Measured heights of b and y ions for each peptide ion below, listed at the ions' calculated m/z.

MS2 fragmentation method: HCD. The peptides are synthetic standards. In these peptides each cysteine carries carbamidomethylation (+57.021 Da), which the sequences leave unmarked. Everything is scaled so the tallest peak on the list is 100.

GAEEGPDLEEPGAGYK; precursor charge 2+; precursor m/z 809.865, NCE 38
592.309 100 y6,
129.066 21 b2,
147.113 20 y1,
258.108 17 b3,
721.352 14 y7,
367.198 13 y3,
850.394 13 y8,
963.478 10 y9,
1232.579 10 y12,
1175.558 9 y11,
310.176 9 y2,
438.235 9 y4,
1078.505 7 y10,
495.256 6 y5

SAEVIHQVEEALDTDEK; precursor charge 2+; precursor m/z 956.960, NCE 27
707.328 100 y12^2,
387.187 85 b4,
1413.649 75 y12,
276.155 61 y2,
288.119 56 b3,
492.230 55 y4,
765.389 55 b7,
637.330 53 b6,
1148.532 52 y10,
1276.590 44 y11,
1049.463 39 y9,
864.457 37 b8,
607.257 34 y5,
763.870 29 y13^2,
500.271 29 b5,
813.404 28 y14^2,
1421.691 28 b13,
791.378 26 y7,
1637.765 23 b15,
1193.580 22 b11,
147.113 21 y1,
1526.733 20 y13,
1122.543 20 b10,
877.926 19 y15^2,
720.341 18 y6,
920.421 18 y8,
993.500 17 b9,
1306.664 16 b12,
391.182 14 y3,
159.076 13 b2,
1766.808 8 b16,
1522.738 5 b14,
913.444 5 y16^2,
597.293 4 b11^2

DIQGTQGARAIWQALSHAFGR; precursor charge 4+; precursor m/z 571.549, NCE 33
643.344 100 y11^2,
643.006 68 y18^3,
674.337 57 y6,
685.693 44 y19^3,
229.118 25 b2,
858.458 24 y8,
587.305 23 y5,
547.630 20 y15^3,
787.421 20 y7,
450.246 16 y4,
820.942 16 y15^2,
337.672 15 y6^2,
590.317 13 y16^3,
379.209 12 y3,
884.971 10 y16^2,
394.214 10 y7^2,
623.999 9 y17^3,
357.177 9 b3,
429.733 8 y8^2,
294.156 8 y5^2,
586.802 7 y10^2,
986.517 6 y9,
493.762 6 y9^2,
964.006 5 y18^2,
175.119 3 y1